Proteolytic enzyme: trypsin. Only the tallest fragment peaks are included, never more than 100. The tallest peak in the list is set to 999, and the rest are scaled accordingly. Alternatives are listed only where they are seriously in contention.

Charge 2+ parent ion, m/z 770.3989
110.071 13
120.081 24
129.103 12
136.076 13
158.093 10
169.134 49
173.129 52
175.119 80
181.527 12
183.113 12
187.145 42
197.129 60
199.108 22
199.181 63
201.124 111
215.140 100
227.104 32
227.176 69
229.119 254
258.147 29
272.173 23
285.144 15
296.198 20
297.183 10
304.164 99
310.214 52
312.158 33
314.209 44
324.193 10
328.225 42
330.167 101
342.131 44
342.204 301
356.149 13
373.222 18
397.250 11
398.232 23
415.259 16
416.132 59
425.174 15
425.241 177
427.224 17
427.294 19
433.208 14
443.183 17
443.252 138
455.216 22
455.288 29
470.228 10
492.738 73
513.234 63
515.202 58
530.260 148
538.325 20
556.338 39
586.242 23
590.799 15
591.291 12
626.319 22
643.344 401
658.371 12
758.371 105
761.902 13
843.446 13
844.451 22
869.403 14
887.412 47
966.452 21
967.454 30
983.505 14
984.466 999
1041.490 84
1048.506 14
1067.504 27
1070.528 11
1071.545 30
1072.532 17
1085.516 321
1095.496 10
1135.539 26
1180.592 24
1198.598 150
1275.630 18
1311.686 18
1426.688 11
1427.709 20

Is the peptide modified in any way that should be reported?
Nope.

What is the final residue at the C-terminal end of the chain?
Arginine, i.e. R.

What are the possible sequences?
#1 IDILTPEDLPEER, probability 99%

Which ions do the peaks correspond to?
[(158.093, "y1-NH3"), (175.119, "y1"), (187.145, "LT-CO internal"), (197.129, "LT-H2O internal"), (199.108, "TP internal"), (199.181, "IL-CO internal"), (201.124, "a2"), (215.140, "LT internal"), (227.104, "PE internal"), (227.176, "IL internal"), (229.119, "b2"), (304.164, "y2"), (310.214, "ILT-H2O internal"), (314.209, "a3"), (324.193, "b3-H2O"), (328.225, "ILT internal"), (342.131, "PED internal"), (342.204, "b3"), (356.149, "PEE internal"), (427.294, "a4"), (433.208, "y3"), (443.183, "TPED internal"), (443.252, "DILT internal"), (455.216, "PEDL internal"), (455.288, "b4"), (492.738, "y8 2+"), (513.234, "y4-NH3"), (530.260, "y4"), (538.325, "b5-H2O"), (556.338, "b5"), (590.799, "y10-H2O 2+"), (591.291, "y10-NH3 2+"), (626.319, "y5-NH3"), (643.344, "y5"), (758.371, "y6"), (869.403, "y7-H2O"), (887.412, "y7"), (966.452, "y8-H2O"), (984.466, "y8"), (1067.504, "y9-H2O"), (1085.516, "y9"), (1180.592, "y10-H2O"), (1198.598, "y10"), (1311.686, "y11")]

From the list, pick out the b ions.
b2, b3, b4 and b5.

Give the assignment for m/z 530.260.
You are looking at y4 at m/z 530.260, which corresponds to the last 4 residues (PEER), charge 1+.